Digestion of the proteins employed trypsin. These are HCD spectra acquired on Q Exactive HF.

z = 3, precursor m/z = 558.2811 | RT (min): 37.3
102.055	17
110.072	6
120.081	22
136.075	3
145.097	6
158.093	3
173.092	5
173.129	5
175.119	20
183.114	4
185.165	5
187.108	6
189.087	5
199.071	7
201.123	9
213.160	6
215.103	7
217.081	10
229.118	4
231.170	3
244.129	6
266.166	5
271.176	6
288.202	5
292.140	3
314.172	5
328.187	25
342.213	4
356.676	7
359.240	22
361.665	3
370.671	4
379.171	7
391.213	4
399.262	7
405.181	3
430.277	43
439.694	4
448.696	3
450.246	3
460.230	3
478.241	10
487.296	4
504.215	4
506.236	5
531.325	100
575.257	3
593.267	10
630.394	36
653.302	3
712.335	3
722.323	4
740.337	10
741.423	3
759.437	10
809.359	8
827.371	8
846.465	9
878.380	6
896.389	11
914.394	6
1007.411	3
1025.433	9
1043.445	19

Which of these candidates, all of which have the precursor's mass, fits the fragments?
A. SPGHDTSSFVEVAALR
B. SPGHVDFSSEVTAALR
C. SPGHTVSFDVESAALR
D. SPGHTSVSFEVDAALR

B fits best.

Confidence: 99%
Fragment ions: 531.325 y5, 430.277 y4, 630.394 y6, 359.240 y3, 120.081 imm(F), 175.119 y1, 1043.445 b10, 102.055 imm(E), 896.389 b9-H2O, 217.081 internal SE, 740.337 b7, 759.437 y7, 478.241 b5, 593.267 b6, 201.123 internal VT, 846.465 y8, 1025.433 b10-H2O, 809.359 b8-H2O, 827.371 b8, 215.103 internal VD, 379.171 b4, 199.071 internal SE-H2O, 244.129 internal TAA, 110.072 imm(H), 914.394 b9, 187.108 internal VD-CO, 271.176 y2-NH3, 145.097 internal TA-CO, 288.202 y2, 506.236 internal PGHVD, 173.092 internal TA, 173.129 internal VT-CO, 266.166 y5²⁺, 189.087 internal SE-CO, 370.671 b7²⁺, 342.213 y3-NH3, 722.323 b7-H2O, 183.114 internal VT-H2O, 229.118 internal EV, 292.140 internal PGH, 158.093 y1-NH3, 741.423 y7-H2O, 575.257 b6-H2O, 448.696 b9-H2O²⁺, 405.181 b8-H2O²⁺, 450.246 a5, 361.665 b7-H2O²⁺, 653.302 internal PGHVDF, 460.230 b5-H2O